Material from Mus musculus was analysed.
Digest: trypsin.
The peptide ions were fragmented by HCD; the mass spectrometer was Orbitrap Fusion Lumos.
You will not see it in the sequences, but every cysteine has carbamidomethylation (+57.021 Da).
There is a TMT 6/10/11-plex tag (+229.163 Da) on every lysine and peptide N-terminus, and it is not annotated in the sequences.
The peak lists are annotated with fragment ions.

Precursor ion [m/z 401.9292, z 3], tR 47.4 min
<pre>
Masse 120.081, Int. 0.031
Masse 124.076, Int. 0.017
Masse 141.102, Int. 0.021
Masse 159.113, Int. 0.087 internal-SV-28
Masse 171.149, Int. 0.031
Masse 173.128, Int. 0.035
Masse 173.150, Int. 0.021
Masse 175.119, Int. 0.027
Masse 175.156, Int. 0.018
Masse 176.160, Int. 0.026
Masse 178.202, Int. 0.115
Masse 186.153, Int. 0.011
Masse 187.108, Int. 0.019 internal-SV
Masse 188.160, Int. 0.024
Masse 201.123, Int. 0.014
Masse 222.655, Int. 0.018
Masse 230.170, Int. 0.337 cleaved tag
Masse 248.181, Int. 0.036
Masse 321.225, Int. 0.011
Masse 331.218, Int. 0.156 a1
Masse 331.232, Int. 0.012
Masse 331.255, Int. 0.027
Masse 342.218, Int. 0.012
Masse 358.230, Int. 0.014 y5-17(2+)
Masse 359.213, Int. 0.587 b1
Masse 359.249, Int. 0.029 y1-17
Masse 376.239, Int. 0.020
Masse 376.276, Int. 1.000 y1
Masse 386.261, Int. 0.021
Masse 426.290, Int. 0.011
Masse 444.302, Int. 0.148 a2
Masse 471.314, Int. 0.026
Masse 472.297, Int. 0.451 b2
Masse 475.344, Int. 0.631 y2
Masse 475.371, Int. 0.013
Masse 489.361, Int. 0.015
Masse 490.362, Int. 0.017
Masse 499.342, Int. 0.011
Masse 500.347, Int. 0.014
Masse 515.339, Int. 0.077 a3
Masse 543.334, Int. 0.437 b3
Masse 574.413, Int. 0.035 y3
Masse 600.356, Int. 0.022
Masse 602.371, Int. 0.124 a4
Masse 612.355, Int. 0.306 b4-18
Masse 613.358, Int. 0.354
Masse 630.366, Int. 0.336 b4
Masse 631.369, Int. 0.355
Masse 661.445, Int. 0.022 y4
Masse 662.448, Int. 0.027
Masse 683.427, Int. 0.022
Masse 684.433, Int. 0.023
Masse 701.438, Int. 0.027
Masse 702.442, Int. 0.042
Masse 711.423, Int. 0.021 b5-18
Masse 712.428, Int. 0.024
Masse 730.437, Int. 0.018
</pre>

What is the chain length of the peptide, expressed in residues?
Its length is 7 residues.

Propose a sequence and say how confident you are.
EIASVVK [98%]

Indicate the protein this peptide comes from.
Aspartate aminotransferase, mitochondrial (Got2, P05202), residues 228 to 234.

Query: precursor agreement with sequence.
Calculated m/z: 401.9286; error: +1.5 ppm.